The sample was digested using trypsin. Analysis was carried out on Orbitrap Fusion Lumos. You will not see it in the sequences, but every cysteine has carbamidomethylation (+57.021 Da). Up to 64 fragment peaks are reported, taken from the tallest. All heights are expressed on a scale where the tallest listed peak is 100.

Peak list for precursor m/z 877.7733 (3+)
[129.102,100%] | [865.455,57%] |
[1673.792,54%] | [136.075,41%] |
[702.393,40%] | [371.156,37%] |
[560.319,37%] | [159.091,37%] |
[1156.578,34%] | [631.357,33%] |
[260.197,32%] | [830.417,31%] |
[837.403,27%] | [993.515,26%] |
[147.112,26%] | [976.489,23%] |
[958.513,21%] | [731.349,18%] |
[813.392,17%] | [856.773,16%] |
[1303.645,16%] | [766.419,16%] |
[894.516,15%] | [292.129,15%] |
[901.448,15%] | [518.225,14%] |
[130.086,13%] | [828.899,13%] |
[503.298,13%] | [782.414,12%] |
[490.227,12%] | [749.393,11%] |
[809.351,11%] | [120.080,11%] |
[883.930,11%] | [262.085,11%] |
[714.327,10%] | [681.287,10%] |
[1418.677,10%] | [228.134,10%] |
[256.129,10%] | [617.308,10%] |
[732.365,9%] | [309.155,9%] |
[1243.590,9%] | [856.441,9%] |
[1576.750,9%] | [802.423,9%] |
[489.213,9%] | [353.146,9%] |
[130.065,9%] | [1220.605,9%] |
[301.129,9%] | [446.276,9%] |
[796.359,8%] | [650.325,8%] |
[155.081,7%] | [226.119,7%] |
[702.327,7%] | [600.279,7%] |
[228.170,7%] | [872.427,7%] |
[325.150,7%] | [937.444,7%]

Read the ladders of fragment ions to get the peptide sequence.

A precursor at m/z 877.7733 with charge 3+ means a neutral mass of 2630.298 Da.

From a start of water plus a proton (19.018), the y ions read from the C-terminal end:
y1 147.112: +128.094 = K
y2 260.197: +113.085 = L/I
y3 446.276: +186.079 = W
y4 503.298: +57.022 = G
y5 560.319: +57.021 = G
y6 631.357: +71.038 = A
y7 702.393: +71.036 = A
y8 865.455: +163.062 = Y
y9 993.515: +128.060 = Q
y10 1156.578: +163.063 = Y
y11 1303.645: +147.067 = F
y12 1418.677: +115.032 = D
y14 1576.750: +158.073 = possibly A + S, or G + T
y15 1673.792: +97.042 = P
Interval from the last y ion to the full peptide (MH+): 957.51 = residues not identified by this step

We read the b series from the N-terminus, starting from a proton (1.007):
b(n) 617.308: +616.301 = residues not identified by this step
b(n) 731.349: +114.041 = N
b(n) 830.417: +99.068 = V
b(n) 958.513: +128.096 = K

Together the steps give (616.301 Da)NVKP(158.073 Da)DFYQYAAGGWLK, with each open stretch written as its mass. L stands for leucine or isoleucine, which have the same mass.

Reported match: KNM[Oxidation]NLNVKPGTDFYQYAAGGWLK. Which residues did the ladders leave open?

616.301 Da is KNM[Oxidation]NL, whose residues add up to 616.300.
158.073 Da is GT, whose residues add up to 158.069.
Its calculated mass is 2630.295 Da, and the precursor gives 2630.298.

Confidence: confident
Peak identities: 129.102: y1-H2O, 865.455: y8, 1673.792: y15, 136.075: immonium Y, 702.393: y7, 371.156: PGTD internal, 560.319: y5, 159.091: immonium W, 1156.578: y10, 631.357: y6, 260.197: y2, 830.417: b7, 837.403: y15++, 993.515: y9, 147.112: y1, 976.489: y9-NH3, 958.513: b8, 731.349: b6, 813.392: b7-NH3, 856.773: p-CH4SO+++ M+1, 1303.645: y11, 766.419: b7-CH4SO, 894.516: b8-CH4SO, 292.129: YQ internal, 901.448: y16++, 518.225: PGTDF internal, 130.086: y1-NH3, 503.298: y4, 120.080: immonium F, 883.930: b15++, 262.085: NM[Oxidation] internal, 714.327: b6-NH3, 681.287: PGTDFY internal, 1418.677: y12, 228.134: NL internal, 256.129: PGT internal, 617.308: b5, 309.155: b5++, 1243.590: y22-NH3++, 856.441: p-CH4SO+++, 1576.750: y14, 802.423: a7, 489.213: NM[Oxidation]NL internal, 301.129: GGW internal, 446.276: y3, 155.081: PG internal, 226.119: b2-NH3, 600.279: b5-NH3, 228.170: VK internal